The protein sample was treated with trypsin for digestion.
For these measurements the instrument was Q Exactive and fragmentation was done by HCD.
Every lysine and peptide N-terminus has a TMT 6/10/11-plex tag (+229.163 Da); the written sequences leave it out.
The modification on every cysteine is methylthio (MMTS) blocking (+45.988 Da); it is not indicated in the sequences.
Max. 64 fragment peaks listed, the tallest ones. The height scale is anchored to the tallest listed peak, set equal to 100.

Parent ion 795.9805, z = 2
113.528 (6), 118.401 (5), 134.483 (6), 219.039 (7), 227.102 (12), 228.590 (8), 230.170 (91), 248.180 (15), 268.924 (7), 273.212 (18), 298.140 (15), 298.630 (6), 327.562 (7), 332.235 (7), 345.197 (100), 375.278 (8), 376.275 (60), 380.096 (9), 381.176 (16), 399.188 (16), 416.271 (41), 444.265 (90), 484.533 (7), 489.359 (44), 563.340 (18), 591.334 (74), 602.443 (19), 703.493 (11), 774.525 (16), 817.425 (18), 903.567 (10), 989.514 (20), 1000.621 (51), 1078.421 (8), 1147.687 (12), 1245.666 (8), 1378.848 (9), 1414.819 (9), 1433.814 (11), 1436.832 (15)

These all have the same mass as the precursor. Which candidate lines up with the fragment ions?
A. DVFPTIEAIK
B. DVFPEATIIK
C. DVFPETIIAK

(B)

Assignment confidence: confident
Peak assignments:
227.102 → int. PE
230.170 → cleaved tag
298.140 → int. PEA
345.197 → b1
376.275 → y1
399.188 → int. PEAT
416.271 → a2
444.265 → b2
489.359 → y2
563.340 → a3
591.334 → b3
602.443 → y3
703.493 → y4
774.525 → y5
817.425 → b5
903.567 → y6
989.514 → b7
1000.621 → y7
1147.687 → y8